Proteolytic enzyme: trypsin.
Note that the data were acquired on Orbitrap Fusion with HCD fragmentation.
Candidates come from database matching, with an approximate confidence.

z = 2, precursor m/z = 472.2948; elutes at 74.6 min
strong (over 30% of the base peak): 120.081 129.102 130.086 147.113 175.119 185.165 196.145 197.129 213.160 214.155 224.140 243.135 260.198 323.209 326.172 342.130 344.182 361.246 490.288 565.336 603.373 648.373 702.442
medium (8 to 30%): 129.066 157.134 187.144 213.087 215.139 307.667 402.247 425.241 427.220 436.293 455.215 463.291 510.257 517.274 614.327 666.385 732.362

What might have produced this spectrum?
QLVLETLK
Estimated probability: 0.99
Close rivals: n/a

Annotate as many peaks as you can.
ion	m/z
y1-H2O	129.102
y1-NH3	130.086
y1	147.113
internal LV-CO	185.165
internal TL-CO	187.144
internal TL-H2O	197.129
internal LV	213.160
a2	214.155
internal TL	215.139
b2-H2O	224.140
internal LE	243.135
y2	260.198
b3-H2O	323.209
internal LET-H2O	326.172
internal LET	344.182
y3	361.246
b4-H2O	436.293
precursor-H2O++	463.291
y4	490.288
b5-H2O	565.336
y5	603.373
b6-H2O	666.385
y6	702.442

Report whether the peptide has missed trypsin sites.
No missed cleavages.

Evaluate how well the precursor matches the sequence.
Calculated m/z 472.2948 implies an error of +0.1 ppm.

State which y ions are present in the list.
y1, y2, y3, y4, y5 and y6.